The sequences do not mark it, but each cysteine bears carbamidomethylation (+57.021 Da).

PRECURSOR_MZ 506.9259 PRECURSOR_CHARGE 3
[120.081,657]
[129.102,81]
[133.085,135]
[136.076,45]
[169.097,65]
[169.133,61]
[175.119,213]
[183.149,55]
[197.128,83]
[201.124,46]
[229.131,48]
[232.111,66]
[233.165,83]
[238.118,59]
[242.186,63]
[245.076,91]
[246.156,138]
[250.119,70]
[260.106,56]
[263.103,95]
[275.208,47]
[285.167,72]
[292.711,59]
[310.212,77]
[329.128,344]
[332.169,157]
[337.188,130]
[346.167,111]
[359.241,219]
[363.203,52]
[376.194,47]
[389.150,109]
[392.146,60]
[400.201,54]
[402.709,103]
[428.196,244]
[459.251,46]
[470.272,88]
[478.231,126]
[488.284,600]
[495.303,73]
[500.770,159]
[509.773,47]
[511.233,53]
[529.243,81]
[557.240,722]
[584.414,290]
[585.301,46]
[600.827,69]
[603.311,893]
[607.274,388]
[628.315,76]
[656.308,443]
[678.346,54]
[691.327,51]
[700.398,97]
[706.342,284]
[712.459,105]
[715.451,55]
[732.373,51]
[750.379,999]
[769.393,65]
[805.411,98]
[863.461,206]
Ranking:
* PACVEVLFDELAR (99%)
Modifications: only the fixed ones; Formula: C67H107N17O21S; Calculated monoisotopic mass: 1517.7548 Da; Error: +0.7 ppm; Intensity explained: 65%; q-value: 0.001; Organism: Mycobacterium tuberculosis; Observed mass: 1517.756 Da; Residues the ladder does not order: P1-A2
Identified fragments:
[120.081,657] [immonium F]
[129.102,81] [none]
[133.085,135] [none]
[136.076,45] [none]
[169.097,65] [b2]
[169.133,61] [none]
[175.119,213] [y1]
[183.149,55] [none]
[197.128,83] [none]
[201.124,46] [none]
[229.131,48] [y2-NH3]
[232.111,66] [int(CV-CO)]
[233.165,83] [none]
[238.118,59] [none]
[242.186,63] [none]
[245.076,91] [int(DE)]
[246.156,138] [y2]
[250.119,70] [none]
[260.106,56] [int(CV)]
[263.103,95] [int(FD)]
[275.208,47] [none]
[285.167,72] [none]
[292.711,59] [none]
[310.212,77] [none]
[329.128,344] [b3]
[332.169,157] [none]
[337.188,130] [none]
[346.167,111] [none]
[359.241,219] [y3]
[363.203,52] [none]
[376.194,47] [none]
[389.150,109] [int(CVE)]
[392.146,60] [int(FDE)]
[400.201,54] [a4]
[402.709,103] [none]
[428.196,244] [b4]
[459.251,46] [none]
[470.272,88] [y4-H2O]
[478.231,126] [none]
[488.284,600] [y4]
[495.303,73] [none]
[500.770,159] [none]
[509.773,47] [none]
[511.233,53] [none]
[529.243,81] [a5]
[557.240,722] [b5]
[584.414,290] [none]
[585.301,46] [y5-H2O]
[600.827,69] [none]
[603.311,893] [y5]
[607.274,388] [none]
[628.315,76] [a6]
[656.308,443] [b6]
[678.346,54] [none]
[691.327,51] [none]
[700.398,97] [none]
[706.342,284] [none]
[712.459,105] [none]
[715.451,55] [none]
[732.373,51] [y6-H2O]
[750.379,999] [y6]
[769.393,65] [b7]
[805.411,98] [none]
[863.461,206] [y7]

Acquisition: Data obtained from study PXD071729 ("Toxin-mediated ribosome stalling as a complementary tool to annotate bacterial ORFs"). The sample derives from Mycobacterium tuberculosis H37Rv. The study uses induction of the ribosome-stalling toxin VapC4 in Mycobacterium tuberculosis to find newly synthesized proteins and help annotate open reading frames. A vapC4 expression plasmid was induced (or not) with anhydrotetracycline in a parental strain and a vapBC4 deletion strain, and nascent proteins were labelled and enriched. Protease: trypsin. Instrument: Orbitrap Eclipse.